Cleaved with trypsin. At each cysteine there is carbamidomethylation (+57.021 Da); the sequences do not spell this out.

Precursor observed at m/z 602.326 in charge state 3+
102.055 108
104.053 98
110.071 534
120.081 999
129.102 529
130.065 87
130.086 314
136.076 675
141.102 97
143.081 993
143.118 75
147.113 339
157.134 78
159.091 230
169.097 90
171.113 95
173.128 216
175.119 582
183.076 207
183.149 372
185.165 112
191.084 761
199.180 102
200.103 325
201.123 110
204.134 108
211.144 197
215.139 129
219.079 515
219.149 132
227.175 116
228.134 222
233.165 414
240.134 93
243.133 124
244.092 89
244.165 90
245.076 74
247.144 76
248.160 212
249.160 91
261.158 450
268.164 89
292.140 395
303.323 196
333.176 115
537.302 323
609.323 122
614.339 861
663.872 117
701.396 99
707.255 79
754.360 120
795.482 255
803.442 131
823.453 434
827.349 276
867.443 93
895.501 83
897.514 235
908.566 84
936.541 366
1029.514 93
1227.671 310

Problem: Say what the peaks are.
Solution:
y1: 147.113
y3: 333.176
y5: 609.323
y7: 823.453
y8: 936.541
y9(2+): 537.302
y11: 1227.671
y11(2+): 614.339
y12(2+): 663.872
b2: 219.079
y1-18: 129.102
y1-17: 130.086
a2: 191.084
internal-LG-28: 143.118
internal-LG: 171.113
internal-IT: 215.139
internal-FV-28: 219.149
internal-LF-28: 233.165
internal-FV: 247.144
internal-LF: 261.158
internal-PGH: 292.140
imm E: 102.055
imm M: 104.053
imm H: 110.071
imm F: 120.081
imm Y: 136.076

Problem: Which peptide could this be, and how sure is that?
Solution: SMLFVPGHITLYLGEK, very high

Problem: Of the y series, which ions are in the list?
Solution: y1, y3, y5, y7, y8, y9, y11 and y12.

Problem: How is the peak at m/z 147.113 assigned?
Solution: Assignment for m/z 147.113: y1, i.e. the last residue (K), charge 1+.

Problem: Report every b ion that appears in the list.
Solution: b2.